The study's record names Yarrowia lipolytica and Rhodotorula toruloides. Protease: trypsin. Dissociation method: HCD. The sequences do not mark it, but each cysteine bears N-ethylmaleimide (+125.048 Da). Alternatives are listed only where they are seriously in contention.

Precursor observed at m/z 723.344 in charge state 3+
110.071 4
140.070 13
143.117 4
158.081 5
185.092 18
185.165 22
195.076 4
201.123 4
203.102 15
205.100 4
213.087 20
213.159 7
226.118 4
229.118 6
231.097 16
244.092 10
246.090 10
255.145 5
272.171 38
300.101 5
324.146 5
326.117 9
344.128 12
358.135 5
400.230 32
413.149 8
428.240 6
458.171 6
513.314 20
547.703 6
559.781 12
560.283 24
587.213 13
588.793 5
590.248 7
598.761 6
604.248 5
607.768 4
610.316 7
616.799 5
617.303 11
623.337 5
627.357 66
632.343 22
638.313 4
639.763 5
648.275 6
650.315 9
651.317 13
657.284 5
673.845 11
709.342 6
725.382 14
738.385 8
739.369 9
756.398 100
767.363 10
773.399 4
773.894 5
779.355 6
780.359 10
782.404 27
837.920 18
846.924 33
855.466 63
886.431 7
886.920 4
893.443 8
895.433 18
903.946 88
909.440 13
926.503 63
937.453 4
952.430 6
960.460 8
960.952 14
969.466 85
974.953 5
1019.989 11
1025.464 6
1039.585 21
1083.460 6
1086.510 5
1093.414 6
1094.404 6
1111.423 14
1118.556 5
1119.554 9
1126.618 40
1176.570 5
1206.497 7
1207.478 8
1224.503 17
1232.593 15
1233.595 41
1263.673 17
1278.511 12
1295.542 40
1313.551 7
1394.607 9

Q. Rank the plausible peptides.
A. ETMNENWHSLAVENIQPR (secure, 99%)

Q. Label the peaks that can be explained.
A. [(110.07, "Imm-H"), (201.12, "internal SL"), (203.10, "a2"), (213.09, "b2-H2O"), (226.12, "internal QP"), (229.12, "internal VE"), (231.10, "b2"), (244.09, "internal NE"), (246.09, "internal MN"), (255.15, "y2-NH3"), (272.17, "y2"), (324.15, "internal WH"), (344.13, "b3-H2O"), (358.14, "internal NEN"), (400.23, "y3"), (428.24, "y7++"), (458.17, "b4-H2O"), (513.31, "y4"), (587.21, "b5-H2O"), (623.34, "y11-H2O++"), (627.36, "y5"), (632.34, "y11++"), (648.28, "b11-H2O++"), (657.28, "b11++"), (725.38, "y12++"), (738.39, "y6-H2O"), (739.37, "y6-NH3"), (756.40, "y6"), (773.40, "y13-H2O++"), (773.89, "y13-NH3++"), (782.40, "y13++"), (837.92, "y14-H2O++"), (846.92, "y14++"), (855.47, "y7"), (895.43, "y15-NH3++"), (903.95, "y15++"), (926.50, "y8"), (960.46, "y16-H2O++"), (960.95, "y16-NH3++"), (969.47, "y16++"), (1019.99, "y17++"), (1039.59, "y9"), (1111.42, "b9-H2O"), (1126.62, "y10"), (1224.50, "b10-H2O"), (1263.67, "y11"), (1295.54, "b11-H2O"), (1313.55, "b11"), (1394.61, "b12-H2O")]

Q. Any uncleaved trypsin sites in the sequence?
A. No missed cleavages.

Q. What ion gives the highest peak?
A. What appears at m/z 756.398 is y6, namely the last 6 residues (ENIQPR), charge 1+.

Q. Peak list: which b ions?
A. b2 and b11.